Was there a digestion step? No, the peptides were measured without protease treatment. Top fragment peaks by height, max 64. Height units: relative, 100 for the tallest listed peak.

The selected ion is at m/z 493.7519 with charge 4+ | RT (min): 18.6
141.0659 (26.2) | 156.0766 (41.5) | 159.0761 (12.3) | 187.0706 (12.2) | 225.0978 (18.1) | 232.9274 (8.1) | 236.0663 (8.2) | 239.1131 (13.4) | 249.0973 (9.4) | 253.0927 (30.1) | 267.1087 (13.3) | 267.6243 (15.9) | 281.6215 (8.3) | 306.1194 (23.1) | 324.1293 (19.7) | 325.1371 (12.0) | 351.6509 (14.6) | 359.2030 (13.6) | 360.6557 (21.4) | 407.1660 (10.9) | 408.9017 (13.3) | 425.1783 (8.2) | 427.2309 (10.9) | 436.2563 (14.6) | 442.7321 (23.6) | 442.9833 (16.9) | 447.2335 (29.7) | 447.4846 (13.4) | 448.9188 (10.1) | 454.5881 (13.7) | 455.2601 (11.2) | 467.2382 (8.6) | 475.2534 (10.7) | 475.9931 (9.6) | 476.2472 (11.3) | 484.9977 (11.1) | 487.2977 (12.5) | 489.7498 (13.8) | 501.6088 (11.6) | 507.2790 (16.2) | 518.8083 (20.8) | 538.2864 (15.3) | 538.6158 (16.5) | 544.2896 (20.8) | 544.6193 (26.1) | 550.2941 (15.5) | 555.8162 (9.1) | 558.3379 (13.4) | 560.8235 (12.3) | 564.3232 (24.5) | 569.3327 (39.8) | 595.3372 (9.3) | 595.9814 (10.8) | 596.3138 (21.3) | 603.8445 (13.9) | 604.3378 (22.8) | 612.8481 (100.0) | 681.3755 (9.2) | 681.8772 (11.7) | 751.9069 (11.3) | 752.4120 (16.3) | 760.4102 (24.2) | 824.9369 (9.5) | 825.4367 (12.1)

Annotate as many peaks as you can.
a2: 159.0761
b2: 187.0706
int. HS: 225.0978
int. TH: 239.1131
int. HE-H2O: 249.0973
int. DH: 253.0927
int. HE: 267.1087
b6++: 306.1194
b3: 324.1293
y3: 359.2030
y11+++: 408.9017
int. HEGT: 425.1783
y16++++: 447.2335
y16++++ isotope: 447.4846
y12+++: 454.5881
y17++++: 475.9931
y17++++ isotope: 476.2472
y4: 487.2977
y14+++: 507.2790
y9++: 518.8083
y15+++: 550.2941
y5: 558.3379
y10-NH3++: 560.8235
y10++: 569.3327
y16+++: 595.9814
y16+++ isotope: 596.3138
y11-H2O++: 603.8445
y11-NH3++: 604.3378
y11++: 612.8481
y12++: 681.3755
y12++ isotope: 681.8772
y14-NH3++: 751.9069
y7: 752.4120
y14++: 760.4102
y15++: 824.9369
y15++ isotope: 825.4367

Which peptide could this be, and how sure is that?
1. ADHEGTHSTKRGHAKSRP (firm, 99%)